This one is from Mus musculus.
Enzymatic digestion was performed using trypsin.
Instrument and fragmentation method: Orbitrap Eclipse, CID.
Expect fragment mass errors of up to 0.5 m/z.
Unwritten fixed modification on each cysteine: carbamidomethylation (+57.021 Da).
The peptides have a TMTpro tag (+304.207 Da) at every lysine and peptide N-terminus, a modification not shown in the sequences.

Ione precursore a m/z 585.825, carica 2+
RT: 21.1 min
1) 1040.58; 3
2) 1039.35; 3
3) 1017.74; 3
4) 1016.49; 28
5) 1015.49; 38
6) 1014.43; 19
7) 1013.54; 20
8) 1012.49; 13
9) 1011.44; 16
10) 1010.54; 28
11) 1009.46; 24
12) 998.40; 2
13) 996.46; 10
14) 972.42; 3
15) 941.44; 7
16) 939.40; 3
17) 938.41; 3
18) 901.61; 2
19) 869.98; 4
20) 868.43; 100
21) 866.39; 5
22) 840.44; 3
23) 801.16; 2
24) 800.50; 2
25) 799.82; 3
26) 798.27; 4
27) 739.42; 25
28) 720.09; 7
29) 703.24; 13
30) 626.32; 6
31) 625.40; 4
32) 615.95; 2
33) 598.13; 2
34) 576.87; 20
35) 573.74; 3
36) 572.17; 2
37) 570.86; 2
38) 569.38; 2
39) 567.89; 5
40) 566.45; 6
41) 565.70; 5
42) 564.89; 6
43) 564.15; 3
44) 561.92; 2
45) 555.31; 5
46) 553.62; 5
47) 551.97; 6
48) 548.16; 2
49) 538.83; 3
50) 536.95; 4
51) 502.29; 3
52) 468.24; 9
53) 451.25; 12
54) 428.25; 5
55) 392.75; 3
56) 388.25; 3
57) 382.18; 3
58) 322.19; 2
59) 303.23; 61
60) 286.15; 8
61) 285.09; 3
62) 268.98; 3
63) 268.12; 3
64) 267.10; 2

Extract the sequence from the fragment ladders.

The precursor has m/z 585.825 and charge 2+, which gives a neutral mass of 1169.635 Da.

The b ions, taken from the N-terminus, build up from a proton (1.007):
b1 468.24: +467.23 = Y with the terminal +304.21
b2 555.31: +87.07 = S
b3 626.32: +71.01 = A
b4 739.42: +113.10 = L/I
b5 868.43: +129.01 = E
b6 996.46: +128.03 = Q
From the final b ion to the full peptide (MH+, water subtracted): 156.17 = R

The peptide in the match is YSALEQR, at 1169.637 Da by calculation. The steps do not tell L from I, so the letters chosen there are not shown by the ladders.

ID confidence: near certain, 98%
Fragment matches:
y2-18	285.09
y2-17	286.15
y2	303.23
b1	468.24
b2	555.31
parent-18^2	576.87
b3	626.32
y6	703.24
b4	739.42
a5	840.44
b5	868.43
b6	996.46